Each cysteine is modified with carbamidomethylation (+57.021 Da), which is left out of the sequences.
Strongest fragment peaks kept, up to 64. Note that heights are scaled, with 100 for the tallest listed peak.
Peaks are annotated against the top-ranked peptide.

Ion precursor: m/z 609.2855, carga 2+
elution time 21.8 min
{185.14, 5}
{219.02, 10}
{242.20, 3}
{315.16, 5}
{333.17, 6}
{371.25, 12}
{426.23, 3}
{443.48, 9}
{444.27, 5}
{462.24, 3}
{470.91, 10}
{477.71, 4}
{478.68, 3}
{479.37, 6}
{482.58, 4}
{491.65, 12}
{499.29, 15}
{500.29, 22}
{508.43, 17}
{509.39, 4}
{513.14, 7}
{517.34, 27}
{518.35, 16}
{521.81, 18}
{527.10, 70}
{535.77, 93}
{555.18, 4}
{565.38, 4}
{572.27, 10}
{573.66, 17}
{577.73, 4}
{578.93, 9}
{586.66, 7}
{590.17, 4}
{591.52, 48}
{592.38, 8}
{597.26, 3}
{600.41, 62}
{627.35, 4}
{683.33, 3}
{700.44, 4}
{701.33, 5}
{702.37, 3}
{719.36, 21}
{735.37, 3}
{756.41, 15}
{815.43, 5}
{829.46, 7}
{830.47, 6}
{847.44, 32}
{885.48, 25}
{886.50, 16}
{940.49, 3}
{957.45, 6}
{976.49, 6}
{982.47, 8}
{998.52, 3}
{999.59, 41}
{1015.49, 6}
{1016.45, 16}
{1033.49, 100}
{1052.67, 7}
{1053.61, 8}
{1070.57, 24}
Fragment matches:
- 219.02: y2 +AE
- 333.17: y3 +N
- 462.24: y4 +E
- 591.52: y5 +E
- 719.36: y6 +K
- 847.44: y7 +Q
- 976.49: y8 +E
- 1033.49: y9 +G
- 517.34: y9(2+)
- 185.14: b2 +AI
- 242.20: b3 +G
- 371.25: b4 +E
- 499.29: b5 +Q
- 627.35: b6 +K
- 756.41: b7 +E
- 885.48: b8 +E
- 443.48: b8(2+)
- 999.59: b9 +N
- 500.29: b9(2+)
- 1070.57: b10 +A
- 535.77: b10(2+)
- 315.16: y3-H2O
- 701.33: y6-H2O
- 829.46: y7-H2O
- 1015.49: y9-H2O
- 1016.45: y9-NH3
- 508.43: y9-H2O(2+)
- 982.47: b9-NH3
- 1052.67: b10-H2O
- 1053.61: b10-NH3
- 600.41: parent-H2O(2+)
- 592.38: y5+i
- 886.50: b8+i
Leading candidate: AIGEQKEENAE - firm
Molecular formula: C49H80N14O22
Mass error: -0.6 ppm
Explained intensity: 72%
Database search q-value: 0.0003
Organism: Staphylococcus aureus
Observed mass: 1216.556 Da
Order taken from the database: A1-I2

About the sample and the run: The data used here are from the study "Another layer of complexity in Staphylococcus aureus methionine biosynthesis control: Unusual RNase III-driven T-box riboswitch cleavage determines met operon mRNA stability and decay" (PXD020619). Sample: Staphylococcus aureus subsp. aureus str. Newman. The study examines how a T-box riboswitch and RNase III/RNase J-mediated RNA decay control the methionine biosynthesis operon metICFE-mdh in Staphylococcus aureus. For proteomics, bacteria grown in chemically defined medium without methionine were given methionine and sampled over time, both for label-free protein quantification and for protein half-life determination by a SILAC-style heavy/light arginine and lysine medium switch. The protein sample was treated with trypsin for digestion. Fragmented using CID. Low-resolution MS/MS; allow 0.5 m/z on fragment masses.